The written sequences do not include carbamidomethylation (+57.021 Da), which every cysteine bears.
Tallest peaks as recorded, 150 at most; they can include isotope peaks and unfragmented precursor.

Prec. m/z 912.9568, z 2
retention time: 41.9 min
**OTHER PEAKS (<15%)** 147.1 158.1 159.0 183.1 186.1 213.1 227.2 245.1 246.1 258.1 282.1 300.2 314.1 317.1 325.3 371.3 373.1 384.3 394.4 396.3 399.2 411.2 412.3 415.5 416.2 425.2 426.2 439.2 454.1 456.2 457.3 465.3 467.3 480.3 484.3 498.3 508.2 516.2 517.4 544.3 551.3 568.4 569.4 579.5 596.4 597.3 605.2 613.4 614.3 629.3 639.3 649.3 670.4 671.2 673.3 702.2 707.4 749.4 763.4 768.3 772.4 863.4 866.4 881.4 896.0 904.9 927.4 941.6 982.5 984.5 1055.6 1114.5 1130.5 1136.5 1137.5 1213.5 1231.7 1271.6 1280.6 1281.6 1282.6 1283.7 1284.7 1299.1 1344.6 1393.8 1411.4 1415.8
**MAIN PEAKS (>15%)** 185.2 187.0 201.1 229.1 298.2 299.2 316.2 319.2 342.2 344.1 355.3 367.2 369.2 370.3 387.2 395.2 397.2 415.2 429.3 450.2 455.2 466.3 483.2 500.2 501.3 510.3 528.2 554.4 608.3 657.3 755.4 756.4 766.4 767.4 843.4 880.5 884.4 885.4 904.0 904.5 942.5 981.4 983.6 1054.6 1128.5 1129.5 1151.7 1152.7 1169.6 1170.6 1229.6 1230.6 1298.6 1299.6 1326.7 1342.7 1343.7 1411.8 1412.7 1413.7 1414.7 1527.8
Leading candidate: QGLLALTFTNPDDYEK (0.99)
Modified residues: none
Chemical formula: C82H125N19O28
Matched intensity: 25%
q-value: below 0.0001
Source protein: Aconitate hydratase (Nmar_1482, A9A4S4)
Labelled peaks: y1 +K 147.1; y3 +YE 439.2; y4 +D 554.4; y6 +PD 766.4; y7 +N 880.5; y8 +T 981.4; y9 +F 1128.5; y10 +T 1229.6; y11 +L 1342.7; y12++ +A 707.4; b2 +QG 186.1; b3 +L 299.2; b4 +L 412.3; b5 +A 483.2; b6 +L 596.4; b12 1271.6; y6-NH3 749.4; y7-NH3 863.4; b3-NH3 282.1; b4-H2O 394.4; b4-NH3 395.2; b5-H2O 465.3; b5-NH3 466.3; a2 158.1; a4 384.3; a6 568.4; precursor-H2O++ 904.0; b5-NH3 isotope 467.3; y6 isotope 767.4; y7 isotope 881.4; y8 isotope 982.5; y9 isotope 1129.5; y10 isotope 1230.6; y11 isotope 1343.7

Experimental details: This one is from Nitrosopumilus maritimus SCM1. The sample: strain: SCM1; material: whole cells; medium: trace metal clean medium with 1 mM ammonia. Enzymatic digestion was performed using trypsin. Instrument | Orbitrap Fusion. Low-resolution MS/MS; allow 0.5 m/z on fragment masses.